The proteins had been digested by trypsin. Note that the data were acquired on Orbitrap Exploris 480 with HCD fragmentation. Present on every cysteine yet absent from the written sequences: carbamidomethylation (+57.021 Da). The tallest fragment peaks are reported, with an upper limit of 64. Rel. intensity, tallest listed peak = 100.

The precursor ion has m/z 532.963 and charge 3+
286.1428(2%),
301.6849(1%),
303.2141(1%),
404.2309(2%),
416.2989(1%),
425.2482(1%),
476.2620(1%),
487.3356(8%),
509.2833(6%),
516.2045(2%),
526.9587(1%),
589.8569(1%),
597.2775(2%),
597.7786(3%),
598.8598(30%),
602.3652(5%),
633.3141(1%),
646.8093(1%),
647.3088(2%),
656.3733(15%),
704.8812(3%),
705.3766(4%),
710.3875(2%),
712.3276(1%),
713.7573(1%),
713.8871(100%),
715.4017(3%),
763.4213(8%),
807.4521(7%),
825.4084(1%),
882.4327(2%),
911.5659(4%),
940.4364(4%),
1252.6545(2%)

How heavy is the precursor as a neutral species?
First m/z − 1.00728, then × 3: 1595.867 Da.

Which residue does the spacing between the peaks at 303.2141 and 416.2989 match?
Observed 113.0848, residue mass 113.0841, matched to leucine or isoleucine (L/I).

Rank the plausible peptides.
1. AVDDERPVLDAIKR (prob. 99%)

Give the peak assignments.
303.2141 (y2); 416.2989 (y3); 487.3356 (y4); 602.3652 (y5); 301.6849 (y5++); 911.5659 (y8); 598.8598 (y10++); 656.3733 (y11++); 713.8871 (y12++); 476.2620 (y12+++); 763.4213 (y13++); 509.2833 (y13+++); 286.1428 (b3); 882.4327 (b8); 589.8569 (y10-H2O++); 704.8812 (y12-H2O++); 705.3766 (y12-NH3++); 526.9587 (parent-H2O+++); 516.2045 (internal DDER)